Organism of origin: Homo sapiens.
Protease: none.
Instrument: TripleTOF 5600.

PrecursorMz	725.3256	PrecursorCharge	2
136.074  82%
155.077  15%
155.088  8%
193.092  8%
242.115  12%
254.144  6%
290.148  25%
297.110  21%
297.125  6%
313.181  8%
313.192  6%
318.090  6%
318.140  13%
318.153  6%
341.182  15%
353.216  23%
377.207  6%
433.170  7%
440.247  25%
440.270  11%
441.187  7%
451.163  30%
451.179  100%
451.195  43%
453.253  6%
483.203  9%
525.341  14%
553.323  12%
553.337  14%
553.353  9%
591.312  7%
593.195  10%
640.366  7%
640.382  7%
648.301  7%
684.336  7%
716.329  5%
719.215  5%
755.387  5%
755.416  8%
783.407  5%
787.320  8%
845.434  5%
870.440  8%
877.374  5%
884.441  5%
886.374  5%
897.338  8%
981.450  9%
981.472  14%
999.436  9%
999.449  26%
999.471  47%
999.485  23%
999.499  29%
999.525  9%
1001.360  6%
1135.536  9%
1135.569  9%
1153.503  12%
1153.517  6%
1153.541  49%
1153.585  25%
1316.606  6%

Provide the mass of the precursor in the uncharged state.
Neutral mass = 2 × (m/z − 1.00728) = 1448.637 Da.

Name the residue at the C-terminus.
D, that is, aspartate.

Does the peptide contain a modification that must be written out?
No modifications to list.

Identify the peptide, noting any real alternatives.
SPGVVISDDEPGYD, probability 0.99

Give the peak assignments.
- 297.11: y2
- 451.18: y4
- 242.12: b3
- 341.18: b4
- 440.25: b5
- 553.34: b6
- 640.37: b7
- 755.39: b8
- 870.44: b9
- 999.47: b10
- 1153.54: b12
- 1316.61: b13
- 433.17: y4-H2O
- 981.45: b10-H2O
- 1135.54: b12-H2O
- 313.19: a4
- 525.34: a6
- 716.33: precursor-H2O++
- 318.09: int SDD
- 353.22: int PGVV
- 136.07: immonium Y

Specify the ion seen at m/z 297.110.
At m/z 297.110 the ion is y2, which denotes the last 2 residues (YD), charge 1+.